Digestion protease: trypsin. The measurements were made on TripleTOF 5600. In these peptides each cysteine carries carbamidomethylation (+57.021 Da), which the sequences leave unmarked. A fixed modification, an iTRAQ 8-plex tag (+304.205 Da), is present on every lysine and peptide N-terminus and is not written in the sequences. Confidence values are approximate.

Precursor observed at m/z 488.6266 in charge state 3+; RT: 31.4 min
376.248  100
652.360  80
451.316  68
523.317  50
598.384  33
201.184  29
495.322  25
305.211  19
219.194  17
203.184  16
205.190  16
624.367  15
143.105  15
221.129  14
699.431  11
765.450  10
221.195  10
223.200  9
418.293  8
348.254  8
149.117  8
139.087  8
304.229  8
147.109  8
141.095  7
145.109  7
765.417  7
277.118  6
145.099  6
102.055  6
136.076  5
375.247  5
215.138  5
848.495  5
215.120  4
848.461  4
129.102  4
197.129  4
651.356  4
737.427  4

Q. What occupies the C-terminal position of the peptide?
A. Lysine, written K.

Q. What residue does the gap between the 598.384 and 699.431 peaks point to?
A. They sit 101.047 apart, and that matches threonine (T) (residue mass 101.048).

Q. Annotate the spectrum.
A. {"y1 +K": 451.316, "y2 +F": 598.384, "y3 +T": 699.431, "b1 +A": 376.248, "b2 +F": 523.317, "b3 +E": 652.360, "a1": 348.254, "a2": 495.322, "a3": 624.367, "int(LT-H2O)": 197.129, "int(LT)": 215.138, "int(FE)": 277.118, "imm E": 102.055, "whole tag": 305.211}

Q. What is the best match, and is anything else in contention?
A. AFELTFK [very high, 99%]

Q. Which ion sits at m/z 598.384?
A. Ion: y2. m/z: 598.384. Corresponds to the last 2 residues (FK), charge 1+.

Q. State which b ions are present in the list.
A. b1, b2 and b3.

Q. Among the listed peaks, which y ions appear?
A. y1, y2 and y3.